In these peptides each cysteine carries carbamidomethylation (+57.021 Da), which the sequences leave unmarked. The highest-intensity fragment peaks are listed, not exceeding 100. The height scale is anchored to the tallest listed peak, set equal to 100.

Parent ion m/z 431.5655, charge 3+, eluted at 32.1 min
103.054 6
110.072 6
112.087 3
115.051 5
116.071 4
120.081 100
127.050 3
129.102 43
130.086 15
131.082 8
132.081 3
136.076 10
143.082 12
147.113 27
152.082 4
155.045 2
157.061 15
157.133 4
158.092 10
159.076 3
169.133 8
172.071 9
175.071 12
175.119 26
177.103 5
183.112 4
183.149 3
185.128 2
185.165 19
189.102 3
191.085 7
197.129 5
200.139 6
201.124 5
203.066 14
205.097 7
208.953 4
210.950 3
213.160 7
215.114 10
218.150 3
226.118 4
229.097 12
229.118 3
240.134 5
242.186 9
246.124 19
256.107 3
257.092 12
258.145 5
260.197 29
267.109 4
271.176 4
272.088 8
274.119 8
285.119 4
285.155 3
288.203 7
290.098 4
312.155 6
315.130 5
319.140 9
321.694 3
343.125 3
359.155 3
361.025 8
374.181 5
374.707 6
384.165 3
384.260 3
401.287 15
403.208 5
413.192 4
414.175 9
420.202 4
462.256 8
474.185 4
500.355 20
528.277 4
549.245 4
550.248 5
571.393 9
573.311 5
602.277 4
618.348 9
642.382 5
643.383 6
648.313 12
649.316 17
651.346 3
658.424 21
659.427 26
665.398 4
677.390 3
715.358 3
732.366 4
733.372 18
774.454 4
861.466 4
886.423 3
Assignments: 147.113 y1 +K; 260.197 y2 +I; 462.256 y4 +SD; 618.348 y6 +GV; 733.372 y7 +N(+0.98); 861.466 y8 +K; 573.311 y11++ +GNL; 205.097 b2 +FG; 319.140 b3 +N; 732.366 b7; 129.102 y1-H2O; 130.086 y1-NH3; 242.186 y2-H2O; 715.358 y7-H2O; 177.103 a2; 285.155 GNL internal; 359.155 N(+0.98)GVS internal; 120.081 imm(F)
Leading candidate: FGNLKN(+0.98)GVSDIK
Reliability: secure
Modified residues: deamidation on N6 | Elemental formula: C57H93N15O19 | Precursor error: -2.0 ppm | Explained intensity: 34% | Measured neutral mass: 1291.675 Da | Order not fixed by the main ion series: S9-D10

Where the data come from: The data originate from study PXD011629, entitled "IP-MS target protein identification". Recorded for this sample: material: SDS-PAGE gel band of immunoprecipitate; treatment: immunoprecipitation with monoclonal antibody; extract: antibody pull-down, in-gel digest. The proteins had been digested by trypsin. Fragmentation mode: HCD.